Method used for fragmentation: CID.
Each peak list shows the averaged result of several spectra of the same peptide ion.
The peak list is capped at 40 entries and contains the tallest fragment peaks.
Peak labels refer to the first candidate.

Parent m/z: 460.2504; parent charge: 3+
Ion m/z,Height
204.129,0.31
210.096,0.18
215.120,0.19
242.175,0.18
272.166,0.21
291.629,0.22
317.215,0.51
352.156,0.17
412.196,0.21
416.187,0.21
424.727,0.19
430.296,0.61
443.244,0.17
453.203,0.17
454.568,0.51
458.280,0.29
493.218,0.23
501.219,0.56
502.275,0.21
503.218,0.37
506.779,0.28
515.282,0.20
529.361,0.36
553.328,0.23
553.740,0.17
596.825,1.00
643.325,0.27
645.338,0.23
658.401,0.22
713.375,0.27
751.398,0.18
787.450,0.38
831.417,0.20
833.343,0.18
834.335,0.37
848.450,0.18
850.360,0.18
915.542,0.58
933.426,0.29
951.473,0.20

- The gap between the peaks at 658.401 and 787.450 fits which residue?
  Difference 129.049, in line with glutamate (E) (residue mass 129.043).

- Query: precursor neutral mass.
  1377.729 Da [(m/z − 1.00728) × 3].

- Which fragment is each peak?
  204.129,y2
317.215,y3
352.156,b5-H2O++
430.296,y4
454.568,parent-NH3+++
458.280,y8++
501.219,int NKEE
506.779,y9-NH3++
515.282,y9++
529.361,y5
596.825,y10++
658.401,y6
787.450,y7
833.343,b6-NH3
850.360,b6
915.542,y8

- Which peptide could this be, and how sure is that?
  - WYNKEEVILGK [99%]

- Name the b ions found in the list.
  b6.

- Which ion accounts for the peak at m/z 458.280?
  m/z 458.280 represents y8++, namely the last 8 residues (KEEVILGK), charge 2+.

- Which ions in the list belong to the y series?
  y2, y3, y4, y5, y6, y7, y8, y9 and y10.